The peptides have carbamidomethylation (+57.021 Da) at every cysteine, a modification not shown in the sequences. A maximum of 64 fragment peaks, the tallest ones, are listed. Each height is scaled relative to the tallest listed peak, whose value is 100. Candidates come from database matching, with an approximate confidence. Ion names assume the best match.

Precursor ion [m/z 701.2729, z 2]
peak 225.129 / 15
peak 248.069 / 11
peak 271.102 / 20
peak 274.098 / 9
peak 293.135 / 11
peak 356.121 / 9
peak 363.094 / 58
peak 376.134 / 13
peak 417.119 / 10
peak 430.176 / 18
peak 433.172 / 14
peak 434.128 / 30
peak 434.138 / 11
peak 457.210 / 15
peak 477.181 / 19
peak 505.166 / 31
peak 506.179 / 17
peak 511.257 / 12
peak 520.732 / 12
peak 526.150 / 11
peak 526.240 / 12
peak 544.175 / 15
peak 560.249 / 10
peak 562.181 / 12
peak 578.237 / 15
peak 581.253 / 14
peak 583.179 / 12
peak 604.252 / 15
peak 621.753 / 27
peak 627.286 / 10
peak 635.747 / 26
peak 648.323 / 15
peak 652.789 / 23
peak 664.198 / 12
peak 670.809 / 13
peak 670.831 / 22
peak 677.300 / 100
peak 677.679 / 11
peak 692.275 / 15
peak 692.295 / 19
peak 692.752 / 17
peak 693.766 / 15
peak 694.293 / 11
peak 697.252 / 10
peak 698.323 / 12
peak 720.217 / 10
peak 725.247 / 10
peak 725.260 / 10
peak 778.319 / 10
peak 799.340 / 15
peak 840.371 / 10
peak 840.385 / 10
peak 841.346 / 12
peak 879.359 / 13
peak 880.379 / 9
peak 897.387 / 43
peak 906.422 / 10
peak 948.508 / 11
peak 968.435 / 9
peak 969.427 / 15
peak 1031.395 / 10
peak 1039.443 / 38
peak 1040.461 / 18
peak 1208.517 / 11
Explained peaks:
ion	m/z
b2	248.069
y2	271.102
b3	363.094
b4	434.138
b5	505.166
b6-18	544.175
b6	562.181
y6	677.300
parent-18(2+)	692.275
parent-17(2+)	692.752
b7	725.260
y7	840.371
y8-18	879.359
y8	897.387
y9	968.435
y10	1039.443
Top candidate: CSDAAGYPHATHD
Certainty: 99%
Other candidates: nothing close
Chemical formula: C57H80N18O22S | Monoisotopic mass: 1400.5415 Da | Intensity explained: 38% | Bonds covered: 7 of 12 | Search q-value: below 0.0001 | Source protein: Poly(rC)-binding protein 1 (PCBP1, Q15365) | Observed mass: 1400.531 Da

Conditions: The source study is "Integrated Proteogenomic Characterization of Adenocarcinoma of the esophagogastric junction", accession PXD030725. The origin of the sample is Homo sapiens. Digestion of the proteins employed trypsin. Acquired on autoflex.